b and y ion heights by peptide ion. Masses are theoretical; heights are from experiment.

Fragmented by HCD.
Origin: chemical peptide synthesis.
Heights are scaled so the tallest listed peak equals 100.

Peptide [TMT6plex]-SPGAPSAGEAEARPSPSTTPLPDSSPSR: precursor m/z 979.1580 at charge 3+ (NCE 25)
[317.202,50] <b1>
[533.268,50] <y5>
[876.947,50] <y17²⁺>
[1202.103,100] <b23²⁺>
[1310.136,100] <y27²⁺>

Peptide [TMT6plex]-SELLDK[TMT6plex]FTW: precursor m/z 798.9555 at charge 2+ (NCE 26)
[205.097,2] <y1>
[306.145,3] <y2>
[317.202,11] <b1>
[446.245,27] <b2>
[559.329,17] <b3>
[572.853,24] <b6²⁺>
[646.387,49] <b7²⁺>
[672.413,17] <b4>
[696.911,77] <b8²⁺>
[787.440,100] <b5>
[810.471,82] <y4>
[925.498,17] <y5>
[1038.582,12] <y6>
[1151.666,16] <y7>

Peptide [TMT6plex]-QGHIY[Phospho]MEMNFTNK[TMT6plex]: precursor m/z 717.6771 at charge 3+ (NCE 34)
[120.081,4] <immonium F>
[276.658,15] <b3²⁺>
[296.187,1] <y3²⁺>
[333.200,14] <b4²⁺>
[358.229,3] <b1>
[376.276,43] <y1>
[415.250,4] <b2>
[454.715,95] <b5²⁺>
[490.319,32] <y2>
[520.235,31] <b6²⁺>
[552.309,32] <b3>
[584.757,100] <b7²⁺>
[591.366,52] <y3>
[650.277,17] <b8²⁺>
[665.393,16] <b4>
[707.298,24] <b9²⁺>
[738.435,28] <y4>
[780.833,6] <b10²⁺>
[852.478,20] <y5>
[908.423,6] <b5>
[983.518,6] <y6>
[1039.463,2] <b6>
[1112.561,2] <y7>
[1168.506,5] <b7>
[1243.601,2] <y8>
[1299.547,2] <b8>

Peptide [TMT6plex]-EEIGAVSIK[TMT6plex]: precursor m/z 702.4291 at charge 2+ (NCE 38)
[359.213,49] <b1>
[376.276,71] <y1>
[488.255,100] <b2>
[489.360,22] <y2>
[576.392,54] <y3>
[601.339,31] <b3>
[658.361,38] <b4>
[675.460,21] <y4>
[729.398,56] <b5>
[746.497,11] <y5>
[803.519,36] <y6>
[828.466,35] <b6>
[915.498,22] <b7>
[916.603,12] <y7>
[1028.583,5] <b8>
[1045.646,9] <y8>

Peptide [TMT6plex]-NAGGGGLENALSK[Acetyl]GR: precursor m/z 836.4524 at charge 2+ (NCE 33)
[175.119,33] <y1>
[232.140,16] <y2>
[344.213,100] <b1>
[402.246,14] <y3>
[415.250,72] <b2>
[472.272,42] <b3>
[489.278,30] <y4>
[529.293,21] <b4>
[586.315,14] <b5>
[602.362,15] <y5>
[643.336,21] <b6>
[673.399,16] <y6>
[756.420,33] <b7>
[787.442,55] <y7>
[885.463,50] <b8>
[916.485,20] <y8>
[999.506,23] <b9>
[1029.569,7] <y9>
[1070.543,33] <b10>
[1086.590,11] <y10>
[1143.612,16] <y11>
[1183.627,38] <b11>
[1200.633,23] <y12>
[1257.655,67] <y13>
[1270.659,20] <b12>
[1328.692,53] <y14>
[1440.764,3] <b13>
[1497.786,14] <b14>

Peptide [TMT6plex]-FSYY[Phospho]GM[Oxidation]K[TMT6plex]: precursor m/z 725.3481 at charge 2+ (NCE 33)
[376.276,42] <y1>
[377.239,100] <b1>
[464.271,50] <b2>
[580.333,11] <y3>
[627.334,24] <b3>
[823.362,8] <y4>
[870.364,12] <b4>
[927.385,7] <b5>
[986.426,7] <y5>
[1073.458,22] <y6>

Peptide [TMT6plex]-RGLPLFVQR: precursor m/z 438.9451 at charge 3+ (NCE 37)
[175.119,61] <y1>
[193.639,18] <b1²⁺>
[222.150,27] <b2²⁺>
[278.692,17] <b3²⁺>
[303.178,17] <y2>
[327.218,37] <b4²⁺>
[380.229,3] <y6²⁺>
[383.760,50] <b5²⁺>
[386.271,5] <b1>
[402.246,40] <y3>
[443.293,34] <b2>
[457.295,59] <b6²⁺>
[506.829,8] <b7²⁺>
[549.314,100] <y4>
[556.377,12] <b3>
[570.858,3] <b8²⁺>
[653.430,3] <b4>
[662.398,57] <y5>
[759.451,46] <y6>
[766.514,28] <b5>
[872.535,4] <y7>
[913.582,18] <b6>
[929.557,7] <y8>

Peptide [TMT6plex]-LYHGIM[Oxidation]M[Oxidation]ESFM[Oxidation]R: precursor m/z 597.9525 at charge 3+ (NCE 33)
[175.119,8] <y1>
[322.154,2] <y2>
[322.192,43] <b3²⁺>
[343.254,8] <b1>
[350.703,100] <b4²⁺>
[407.245,23] <b5²⁺>
[416.670,1] <y6²⁺>
[469.223,3] <y3>
[480.762,21] <b6²⁺>
[490.188,6] <y7²⁺>
[506.318,32] <b2>
[554.280,4] <b7²⁺>
[556.255,9] <y4>
[575.240,1] <y9²⁺>
[618.801,3] <b8²⁺>
[643.377,21] <b3>
[662.317,2] <b9²⁺>
[685.297,7] <y5>
[700.398,19] <b4>
[813.482,5] <b5>
[832.333,3] <y6>
[979.368,3] <y7>